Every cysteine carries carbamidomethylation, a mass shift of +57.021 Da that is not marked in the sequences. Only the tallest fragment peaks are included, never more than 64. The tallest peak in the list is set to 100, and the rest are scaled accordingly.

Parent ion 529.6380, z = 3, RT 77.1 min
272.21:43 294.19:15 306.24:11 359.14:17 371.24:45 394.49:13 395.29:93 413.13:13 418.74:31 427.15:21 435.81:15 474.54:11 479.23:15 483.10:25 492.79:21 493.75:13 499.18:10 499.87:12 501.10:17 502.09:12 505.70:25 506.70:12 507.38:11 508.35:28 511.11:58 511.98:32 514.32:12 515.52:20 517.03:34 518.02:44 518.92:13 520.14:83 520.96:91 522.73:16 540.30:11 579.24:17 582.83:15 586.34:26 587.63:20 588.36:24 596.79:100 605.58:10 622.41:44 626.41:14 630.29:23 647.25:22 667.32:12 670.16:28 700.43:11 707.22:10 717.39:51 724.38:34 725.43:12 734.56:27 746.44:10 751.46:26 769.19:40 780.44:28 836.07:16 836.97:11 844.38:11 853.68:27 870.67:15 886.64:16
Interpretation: K(+6)IENTMLENITLR(+6)
Probability: 0.99
Chemical formula: C55[13C]12H119N19O22S
Monoisotopic mass: 1585.8900 Da
Error: +1.3 ppm
Bond coverage: 5 of 12
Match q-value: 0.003
Protein's organism: Saccharomyces cerevisiae
Marked peaks:
294.19: y2
395.29: y3
508.35: y4
622.41: y5
751.46: y6
418.74: b7^2+
596.79: b10^2+

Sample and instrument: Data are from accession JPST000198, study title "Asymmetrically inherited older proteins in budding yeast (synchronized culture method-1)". The sample was sourced from Saccharomyces cerevisiae. Experimental condition: material: daughter cells; treatment: alpha-factor synchronization; time: one cell cycle after G1 release; fraction: fraction 11. The digesting enzyme was trypsin. These spectra were measured on LTQ Orbitrap. Expect fragment mass errors of up to 0.5 m/z.